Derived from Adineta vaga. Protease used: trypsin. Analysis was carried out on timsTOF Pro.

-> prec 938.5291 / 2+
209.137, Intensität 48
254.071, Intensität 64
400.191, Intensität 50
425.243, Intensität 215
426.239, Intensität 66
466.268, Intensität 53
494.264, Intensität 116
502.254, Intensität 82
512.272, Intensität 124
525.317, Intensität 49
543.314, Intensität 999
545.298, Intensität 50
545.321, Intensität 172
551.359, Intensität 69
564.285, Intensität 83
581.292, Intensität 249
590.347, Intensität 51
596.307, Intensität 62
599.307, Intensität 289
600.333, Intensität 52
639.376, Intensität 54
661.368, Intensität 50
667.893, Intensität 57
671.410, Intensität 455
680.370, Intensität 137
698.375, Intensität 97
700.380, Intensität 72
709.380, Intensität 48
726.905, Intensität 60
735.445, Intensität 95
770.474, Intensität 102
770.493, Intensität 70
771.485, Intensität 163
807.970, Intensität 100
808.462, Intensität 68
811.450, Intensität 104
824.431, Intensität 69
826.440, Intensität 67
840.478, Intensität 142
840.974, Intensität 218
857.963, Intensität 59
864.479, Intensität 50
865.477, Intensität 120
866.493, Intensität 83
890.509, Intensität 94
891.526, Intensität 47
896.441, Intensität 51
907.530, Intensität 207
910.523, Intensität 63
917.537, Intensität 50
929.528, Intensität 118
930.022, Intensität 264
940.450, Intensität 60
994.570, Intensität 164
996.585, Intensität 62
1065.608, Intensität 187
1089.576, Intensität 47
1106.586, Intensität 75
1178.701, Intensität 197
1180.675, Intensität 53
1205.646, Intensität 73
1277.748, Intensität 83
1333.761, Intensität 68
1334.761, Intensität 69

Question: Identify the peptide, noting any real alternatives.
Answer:
* PVLDSSVLASHVKPALDK (confidence 99%)

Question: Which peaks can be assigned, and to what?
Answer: 543.31 y5+, 671.41 y6+, 770.47 y7+, 907.53 y8+, 994.57 y9+, 1065.61 y10+, 1178.70 y11+, 1277.75 y12+, 639.38 y12++, 840.48 y16++, 425.24 b4+, 512.27 b5+, 599.31 b6+, 698.38 b7+, 811.45 b8+, 1106.59 b11+, 1205.65 b12+, 1333.76 b13+, 807.97 b16++, 865.48 b17++, 890.51 y8-NH3+, 494.26 b5-H2O+, 581.29 b6-H2O+, 680.37 b7-H2O+, 864.48 b9-H2O+, 929.53 parent-H2O++, 930.02 parent-NH3++, 840.97 y16++ iso1, 1334.76 b13+ iso1

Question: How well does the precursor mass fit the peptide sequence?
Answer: Calculation gives m/z 938.5306, hence an error of -1.6 ppm.